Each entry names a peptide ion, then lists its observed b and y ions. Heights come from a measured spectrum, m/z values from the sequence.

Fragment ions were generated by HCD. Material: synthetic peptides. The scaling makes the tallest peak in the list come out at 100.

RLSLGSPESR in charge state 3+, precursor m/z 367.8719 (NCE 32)
  175.119 42 y_1
  244.627 80 y_4^2
  262.151 91 y_2
  270.192 17 b_2
  288.143 2 y_5^2
  357.224 78 b_3
  391.194 83 y_3
  470.309 34 b_4
  488.246 100 y_4
  527.330 95 b_5
  575.278 9 y_5
  614.362 13 b_6
  632.300 14 y_6

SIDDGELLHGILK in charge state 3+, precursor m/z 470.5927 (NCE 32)
  147.113 92 y_1
  201.123 83 b_2
  260.197 58 y_2
  284.184 8 y_5^2
  373.281 8 y_3
  397.268 25 y_7^2
  430.302 83 y_4
  490.300 58 y_9^2
  547.814 33 y_10^2
  567.361 100 y_5
  605.327 75 y_11^2
  680.445 75 y_6
  793.529 58 y_7
  979.594 25 y_9

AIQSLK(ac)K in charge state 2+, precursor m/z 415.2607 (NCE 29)
  147.113 21 y_1
  185.128 44 b_2
  259.171 1 y_4^2
  313.187 6 b_3
  317.218 65 y_2
  323.200 5 y_5^2
  379.742 3 y_6^2
  400.219 2 b_4
  430.302 25 y_3
  517.334 83 y_4
  645.393 100 y_5
  758.477 3 y_6

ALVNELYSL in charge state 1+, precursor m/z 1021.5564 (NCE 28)
  185.128 14 b_2
  219.134 4 y_2
  284.197 14 b_3
  382.197 7 y_3
  398.240 14 b_4
  495.281 4 y_4
  527.282 100 b_5
  624.324 3 y_5
  640.366 58 b_6
  738.367 4 y_6
  803.430 24 b_7
  837.435 2 y_7
  890.462 9 b_8

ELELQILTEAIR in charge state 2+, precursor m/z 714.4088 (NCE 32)
  175.119 17 y_1
  243.134 61 b_2
  288.203 7 y_2
  359.240 21 y_3
  372.177 54 b_3
  485.261 10 b_4
  488.283 18 y_4
  589.330 60 y_5
  613.319 9 b_5
  702.414 100 y_6
  726.403 5 b_6
  815.499 86 y_7
  943.557 66 y_8
  1056.641 34 y_9
  1185.684 21 y_10

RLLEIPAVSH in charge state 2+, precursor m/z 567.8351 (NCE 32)
  156.077 100 y_1
  243.109 82 y_2
  342.177 8 y_3
  361.732 7 b_6^2
  383.277 1 b_3
  397.250 2 b_7^2
  413.214 2 y_4
  490.300 3 b_9^2
  510.267 16 y_5
  512.319 19 b_4
  623.351 2 y_6
  625.403 36 b_5
  722.456 2 b_6
  793.493 48 b_7
  892.561 59 b_8
  979.594 54 b_9

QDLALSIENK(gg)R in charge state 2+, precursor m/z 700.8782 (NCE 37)
  175.119 14 y_1
  244.093 40 b_2
  357.177 33 b_3
  417.257 6 y_2
  428.214 9 b_4
  531.300 19 y_3
  660.342 28 y_4
  773.426 28 y_5
  860.458 100 y_6
  870.457 1 b_8
  973.543 55 y_7
  1044.580 43 y_8
  1157.664 16 y_9
  1272.691 6 y_10

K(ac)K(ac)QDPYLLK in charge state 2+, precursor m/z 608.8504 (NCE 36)
  147.113 43 y_1
  260.197 42 y_2
  292.656 2 b_4^2
  341.218 57 b_2
  373.281 24 y_3
  469.277 16 b_3
  536.344 8 y_4
  584.304 47 b_4
  633.397 100 y_5
  681.357 13 b_5
  748.424 15 y_6
  844.420 23 b_6
  876.483 22 y_7
  957.504 9 b_7
  1046.588 16 y_8

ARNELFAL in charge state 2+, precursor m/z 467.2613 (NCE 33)
  132.102 64 y_1
  203.139 38 y_2
  228.146 3 b_2
  236.119 3 b_4^2
  292.661 2 b_5^2
  342.188 3 b_3
  350.207 1 y_3
  366.195 1 b_6^2
  471.231 51 b_4
  584.315 79 b_5
  731.383 100 b_6
  802.421 50 b_7

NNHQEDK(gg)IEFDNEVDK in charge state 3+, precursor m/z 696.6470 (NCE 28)
  147.113 11 y_1
  229.093 5 b_2
  262.140 14 y_2
  361.208 9 y_3
  366.152 6 b_3
  433.698 4 y_7^2
  490.251 4 y_4
  490.713 27 b_7^2
  494.211 9 b_4
  547.255 28 b_8^2
  604.294 17 y_5
  611.776 12 b_9^2
  623.253 13 b_5
  675.830 9 y_10^2
  719.321 31 y_6
  738.280 24 b_6
  866.389 77 y_7
  930.424 8 y_14^2
  980.418 17 b_7
  987.445 6 y_15^2
  995.432 100 y_8
  1093.502 7 b_8
  1108.516 21 y_9

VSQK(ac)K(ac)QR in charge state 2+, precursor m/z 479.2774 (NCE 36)
  175.119 47 y_1
  187.108 12 b_2
  303.178 31 y_2
  322.198 18 y_4^2
  429.743 7 y_6^2
  473.283 84 y_3
  643.389 100 y_4
  771.447 41 y_5
  858.479 76 y_6